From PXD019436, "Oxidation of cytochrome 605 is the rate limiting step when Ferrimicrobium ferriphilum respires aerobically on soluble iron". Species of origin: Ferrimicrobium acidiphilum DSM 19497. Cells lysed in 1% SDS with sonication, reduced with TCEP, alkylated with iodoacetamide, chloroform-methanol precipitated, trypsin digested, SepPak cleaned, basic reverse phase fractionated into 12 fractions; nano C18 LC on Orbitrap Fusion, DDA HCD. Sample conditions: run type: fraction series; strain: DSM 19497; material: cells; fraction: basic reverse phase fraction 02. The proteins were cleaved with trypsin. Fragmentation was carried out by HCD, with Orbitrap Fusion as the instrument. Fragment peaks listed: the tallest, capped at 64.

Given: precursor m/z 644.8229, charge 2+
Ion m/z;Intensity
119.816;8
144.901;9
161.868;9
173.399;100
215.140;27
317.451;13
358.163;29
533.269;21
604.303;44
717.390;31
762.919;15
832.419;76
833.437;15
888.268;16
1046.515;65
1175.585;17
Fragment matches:
- 533.27: y5
- 604.30: y6
- 717.39: y7
- 832.42: y8
- 1046.52: y10
- 358.16: b3
- 215.14: a2
Hits: {"LEDVDIATEGAR": "confident"}
Modified residues: none
Molecular formula: C53H89N15O22
Share of listed intensity explained: 59%
Bond coverage: 6 of 11
Protein: Multifunctional fusion protein (miaA, A0A0D8FYH2)
Location: 524-535
Order taken from the database: L1-E2, T8-R12